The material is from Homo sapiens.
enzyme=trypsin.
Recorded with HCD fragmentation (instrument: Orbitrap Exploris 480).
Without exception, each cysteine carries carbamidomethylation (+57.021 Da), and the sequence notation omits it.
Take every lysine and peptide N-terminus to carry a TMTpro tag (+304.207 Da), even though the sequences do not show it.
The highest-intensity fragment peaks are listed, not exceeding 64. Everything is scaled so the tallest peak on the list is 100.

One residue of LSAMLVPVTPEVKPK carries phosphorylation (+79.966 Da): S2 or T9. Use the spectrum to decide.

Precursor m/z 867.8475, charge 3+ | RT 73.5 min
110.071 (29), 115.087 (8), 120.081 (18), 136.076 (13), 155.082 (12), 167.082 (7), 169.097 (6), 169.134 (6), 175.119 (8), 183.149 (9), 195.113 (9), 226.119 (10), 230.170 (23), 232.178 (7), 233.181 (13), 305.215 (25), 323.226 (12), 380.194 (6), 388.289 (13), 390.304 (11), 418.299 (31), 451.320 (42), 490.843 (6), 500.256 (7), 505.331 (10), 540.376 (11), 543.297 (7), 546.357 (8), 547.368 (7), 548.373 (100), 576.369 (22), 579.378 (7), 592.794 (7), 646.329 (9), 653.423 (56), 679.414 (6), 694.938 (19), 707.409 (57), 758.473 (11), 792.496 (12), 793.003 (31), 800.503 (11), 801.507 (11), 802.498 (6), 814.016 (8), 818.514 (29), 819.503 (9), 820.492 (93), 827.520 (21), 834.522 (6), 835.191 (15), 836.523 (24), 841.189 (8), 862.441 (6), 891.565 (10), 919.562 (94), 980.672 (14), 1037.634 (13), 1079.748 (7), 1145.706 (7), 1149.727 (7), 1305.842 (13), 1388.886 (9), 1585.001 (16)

The observation of b4 at 707.409, b5 at 820.492 and b6 at 919.562 is consistent with T9 and inconsistent with S2. LSAMLVPVT[+79.9663]PEVKPK, with T9 as the site.

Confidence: 99%
Ions assigned:
cleaved tag 305.215
a1 390.304
b1 418.299
y1 451.320
y3++ 490.843
b2 505.331
y4++ 540.376
y2 548.373
b3 576.369
y6++ 653.423
a4 679.414
y7-H3PO4++ 694.938
b4 707.409
int(PEVK) 758.473
a5 792.496
y9-H3PO4++ 793.003
b5 820.492
precursor-H3PO4+++ 835.191
a6 891.565
b6 919.562
y3 980.672
y4 1079.748
y6 1305.842
y7-H3PO4 1388.886
y9-H3PO4 1585.001